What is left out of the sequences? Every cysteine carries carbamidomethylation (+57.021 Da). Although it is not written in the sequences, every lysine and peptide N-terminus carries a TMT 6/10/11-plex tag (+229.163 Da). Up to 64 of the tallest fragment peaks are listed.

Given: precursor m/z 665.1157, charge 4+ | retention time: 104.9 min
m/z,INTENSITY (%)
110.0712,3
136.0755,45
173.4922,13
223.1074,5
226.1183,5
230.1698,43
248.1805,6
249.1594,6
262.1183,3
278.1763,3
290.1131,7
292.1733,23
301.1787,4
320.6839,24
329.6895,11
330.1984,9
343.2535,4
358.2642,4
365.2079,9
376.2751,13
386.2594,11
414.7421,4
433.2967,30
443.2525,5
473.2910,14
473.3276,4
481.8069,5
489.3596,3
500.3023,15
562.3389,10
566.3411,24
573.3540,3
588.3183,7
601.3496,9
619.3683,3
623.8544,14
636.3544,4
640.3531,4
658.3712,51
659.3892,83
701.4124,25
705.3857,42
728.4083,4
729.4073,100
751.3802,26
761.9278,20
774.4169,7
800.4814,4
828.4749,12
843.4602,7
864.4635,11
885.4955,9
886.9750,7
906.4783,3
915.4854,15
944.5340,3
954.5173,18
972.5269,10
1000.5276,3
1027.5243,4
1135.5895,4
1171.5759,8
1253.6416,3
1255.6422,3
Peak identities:
* 729.4073 = b6
* 659.3892 = y4
* 658.3712 = b5
* 136.0755 = immonium Y
* 230.1698 = whole tag
* 705.3857 = y8²⁺
* 433.2967 = y2
* 751.3802 = internal-YDKD
* 701.4124 = a6
* 566.3411 = y6²⁺
* 761.9278 = y9²⁺
* 954.5173 = b9-H2O
* 915.4854 = y12²⁺
* 500.3023 = b3
* 473.2910 = internal-DK
* 623.8544 = y7²⁺
* 376.2751 = y1
* 828.4749 = b7
* 386.2594 = b2
* 562.3389 = y3
* 972.5269 = b9
* 330.1984 = y4²⁺
* 601.3496 = b4
* 885.4955 = b8
* 774.4169 = y5
* 843.4602 = y10²⁺
* 588.3183 = internal-DKD
* 886.9750 = y11²⁺
* 358.2642 = a2
* 1135.5895 = b10
* 800.4814 = a7
* 636.3544 = internal-YDK
* 573.3540 = a4
* 906.4783 = y12-H2O²⁺
* 944.5340 = a9
Possible sequences:
- GVNTGAVGSYIYDKDPEGK (99%)
Monoisotopic mass: 2656.4317 Da
Precursor error: +0.8 ppm
Intensity explained: 79%
Cleavages seen: 17 of 18
Measured neutral mass: 2656.434 Da

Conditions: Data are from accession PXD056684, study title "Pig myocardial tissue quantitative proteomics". Derived from Sus scrofa domesticus. The sample: strain: Large White; material: myocardial tissue. The peptides come from proteins digested with trypsin. Fragment spectra were generated by HCD and measured on Orbitrap Fusion.